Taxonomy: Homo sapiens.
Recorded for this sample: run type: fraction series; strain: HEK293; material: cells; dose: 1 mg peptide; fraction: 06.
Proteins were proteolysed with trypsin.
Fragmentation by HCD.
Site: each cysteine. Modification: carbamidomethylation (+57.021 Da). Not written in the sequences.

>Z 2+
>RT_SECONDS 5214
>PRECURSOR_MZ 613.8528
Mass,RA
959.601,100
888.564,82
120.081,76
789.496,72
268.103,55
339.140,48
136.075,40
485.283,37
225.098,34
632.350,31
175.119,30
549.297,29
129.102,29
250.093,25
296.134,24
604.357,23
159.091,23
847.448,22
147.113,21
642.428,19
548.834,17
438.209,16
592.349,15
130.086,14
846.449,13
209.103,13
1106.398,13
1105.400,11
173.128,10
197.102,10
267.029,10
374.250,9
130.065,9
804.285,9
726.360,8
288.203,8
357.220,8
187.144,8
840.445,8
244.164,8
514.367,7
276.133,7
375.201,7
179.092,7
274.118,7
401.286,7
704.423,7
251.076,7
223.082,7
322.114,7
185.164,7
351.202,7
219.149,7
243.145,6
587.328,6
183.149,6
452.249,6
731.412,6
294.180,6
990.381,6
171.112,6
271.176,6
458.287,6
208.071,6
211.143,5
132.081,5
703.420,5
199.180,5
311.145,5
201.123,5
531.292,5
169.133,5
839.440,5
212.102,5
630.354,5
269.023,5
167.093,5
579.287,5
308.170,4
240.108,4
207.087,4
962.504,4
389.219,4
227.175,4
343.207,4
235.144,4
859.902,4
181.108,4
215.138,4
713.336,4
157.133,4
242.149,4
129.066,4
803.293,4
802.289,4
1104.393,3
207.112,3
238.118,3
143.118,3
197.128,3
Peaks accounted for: imm. F = 120.081, internal AV-CO = 143.118, internal AV = 171.112, y1 = 175.119, internal HA-CO = 181.108, internal II-CO = 199.180, internal HA = 209.103, internal II = 227.175, a2 = 240.108, internal QI = 242.149, b2-H2O = 250.093, b2 = 268.103, y2-NH3 = 271.176, internal FQ = 276.133, y2 = 288.203, internal HAV = 308.170, a3 = 311.145, b3 = 339.140, internal VFQ = 375.201, internal FQI = 389.219, y3 = 401.286, b4 = 438.209, y4 = 514.367, y9^2 = 548.834, y5 = 642.428, b6 = 713.336, y6 = 789.496, y7 = 888.564, y8 = 959.601
Top hit: (carb)-SHAVFQIILR
Probability: 0.99
Precursor error: -1.7 ppm; Explained intensity: 48%; Backbone bonds with an ion: 9 of 9; Taxon: Homo sapiens